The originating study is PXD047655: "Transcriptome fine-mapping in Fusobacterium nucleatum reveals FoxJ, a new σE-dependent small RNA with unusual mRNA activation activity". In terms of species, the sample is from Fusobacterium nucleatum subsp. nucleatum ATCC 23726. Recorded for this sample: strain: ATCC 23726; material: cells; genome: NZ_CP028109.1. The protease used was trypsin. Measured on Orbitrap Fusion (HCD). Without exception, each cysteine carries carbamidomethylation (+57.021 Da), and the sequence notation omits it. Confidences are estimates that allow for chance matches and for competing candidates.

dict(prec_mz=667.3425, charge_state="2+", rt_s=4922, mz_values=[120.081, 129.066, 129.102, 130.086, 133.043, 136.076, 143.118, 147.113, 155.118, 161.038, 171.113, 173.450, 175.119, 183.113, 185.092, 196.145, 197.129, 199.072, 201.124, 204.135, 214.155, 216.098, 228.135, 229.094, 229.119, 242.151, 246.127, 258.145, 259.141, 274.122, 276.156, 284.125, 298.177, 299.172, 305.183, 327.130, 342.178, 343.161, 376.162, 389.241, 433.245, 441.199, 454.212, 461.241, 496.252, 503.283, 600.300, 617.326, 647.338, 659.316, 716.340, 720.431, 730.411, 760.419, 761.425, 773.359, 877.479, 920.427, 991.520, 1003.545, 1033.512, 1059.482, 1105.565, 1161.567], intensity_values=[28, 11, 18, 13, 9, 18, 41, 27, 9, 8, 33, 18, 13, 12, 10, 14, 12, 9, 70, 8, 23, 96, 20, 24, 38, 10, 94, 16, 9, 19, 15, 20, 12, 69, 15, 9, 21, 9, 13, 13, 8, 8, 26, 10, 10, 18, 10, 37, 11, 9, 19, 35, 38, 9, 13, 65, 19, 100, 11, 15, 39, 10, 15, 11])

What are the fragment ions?
120.081	imm. F
129.102	y1-H2O
130.086	y1-NH3
147.113	y1
201.124	a2
229.119	b2
258.145	y2-H2O
276.156	y2
342.178	int LNN
343.161	b3
376.162	int NNF
389.241	y3
503.283	y4
600.300	y5-NH3
617.326	y5
730.411	y6
877.479	y7
991.520	y8
1105.565	y9

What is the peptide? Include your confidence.
VENNFLNNLEK, high, 99%

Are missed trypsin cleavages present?
No.

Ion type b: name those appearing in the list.
b2 and b3.

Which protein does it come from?
Transcriptional regulator, Rrf2 family (HMPREF0397_0942, D5RCK7), residues 111 to 121.

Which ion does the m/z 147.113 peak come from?
The identity of the m/z 147.113 peak is y1: the last residue (K), charge 1+.